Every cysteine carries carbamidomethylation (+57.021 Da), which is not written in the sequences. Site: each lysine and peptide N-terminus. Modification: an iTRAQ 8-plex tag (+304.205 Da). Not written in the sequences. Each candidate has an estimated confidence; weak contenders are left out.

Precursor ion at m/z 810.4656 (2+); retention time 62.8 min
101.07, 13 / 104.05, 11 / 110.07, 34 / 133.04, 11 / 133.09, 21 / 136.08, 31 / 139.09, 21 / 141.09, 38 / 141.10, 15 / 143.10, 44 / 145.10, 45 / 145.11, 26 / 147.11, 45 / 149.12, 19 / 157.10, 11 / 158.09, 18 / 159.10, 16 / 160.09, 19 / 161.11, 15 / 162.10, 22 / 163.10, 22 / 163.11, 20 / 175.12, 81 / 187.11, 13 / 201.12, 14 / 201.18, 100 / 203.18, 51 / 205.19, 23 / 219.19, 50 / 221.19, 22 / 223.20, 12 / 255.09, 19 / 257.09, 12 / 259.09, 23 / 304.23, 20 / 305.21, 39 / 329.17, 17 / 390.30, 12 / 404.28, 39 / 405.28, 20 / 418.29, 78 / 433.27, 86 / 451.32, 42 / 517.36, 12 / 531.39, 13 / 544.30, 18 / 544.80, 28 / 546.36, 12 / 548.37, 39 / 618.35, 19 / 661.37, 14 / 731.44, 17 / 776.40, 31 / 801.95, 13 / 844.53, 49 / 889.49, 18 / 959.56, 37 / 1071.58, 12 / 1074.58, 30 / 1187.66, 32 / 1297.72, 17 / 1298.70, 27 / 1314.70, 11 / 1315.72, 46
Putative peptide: QIDDILSVASVR (very high)
Modifications: only the fixed ones; Formula: C63[13C]7H122N19[15N]O23; Error: -1.9 ppm; Bonds covered: 7 of 11; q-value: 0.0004; Protein match: Aldo-keto reductase family 1 member A1 (AKR1A1, P14550); Position in protein: 168-179; Organism: Homo sapiens; Neutral mass: 1618.917 Da; Order taken from the database: S7-V11
Peak assignments:
101.07, 13 (Imm-Q) / 104.05, 11 (?) / 110.07, 34 (?) / 133.04, 11 (?) / 133.09, 21 (?) / 136.08, 31 (?) / 139.09, 21 (?) / 141.09, 38 (?) / 141.10, 15 (?) / 143.10, 44 (?) / 145.10, 45 (?) / 145.11, 26 (?) / 147.11, 45 (?) / 149.12, 19 (?) / 157.10, 11 (?) / 158.09, 18 (y1-NH3) / 159.10, 16 (?) / 160.09, 19 (?) / 161.11, 15 (?) / 162.10, 22 (?) / 163.10, 22 (?) / 163.11, 20 (?) / 175.12, 81 (y1) / 187.11, 13 (?) / 201.12, 14 (?) / 201.18, 100 (?) / 203.18, 51 (?) / 205.19, 23 (?) / 219.19, 50 (?) / 221.19, 22 (?) / 223.20, 12 (?) / 255.09, 19 (?) / 257.09, 12 (?) / 259.09, 23 (?) / 304.23, 20 (?) / 305.21, 39 (?) / 329.17, 17 (?) / 390.30, 12 (?) / 404.28, 39 (?) / 405.28, 20 (a1) / 418.29, 78 (?) / 433.27, 86 (b1) / 451.32, 42 (?) / 517.36, 12 (?) / 531.39, 13 (?) / 544.30, 18 (?) / 544.80, 28 (?) / 546.36, 12 (b2) / 548.37, 39 (?) / 618.35, 19 (y6) / 661.37, 14 (b3) / 731.44, 17 (y7) / 776.40, 31 (b4) / 801.95, 13 (parent-NH3(2+)) / 844.53, 49 (y8) / 889.49, 18 (b5) / 959.56, 37 (y9) / 1071.58, 12 (b7-H2O) / 1074.58, 30 (y10) / 1187.66, 32 (y11) / 1297.72, 17 (?) / 1298.70, 27 (?) / 1314.70, 11 (?) / 1315.72, 46 (?)

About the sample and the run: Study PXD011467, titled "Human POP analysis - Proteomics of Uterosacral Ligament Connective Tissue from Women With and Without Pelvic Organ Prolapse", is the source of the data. The biological source of the sample is Homo sapiens. Recorded for this sample: material: uterosacral ligament connective tissue. For digestion, trypsin was used. The mass spectrometer used for acquisition was Q Exactive.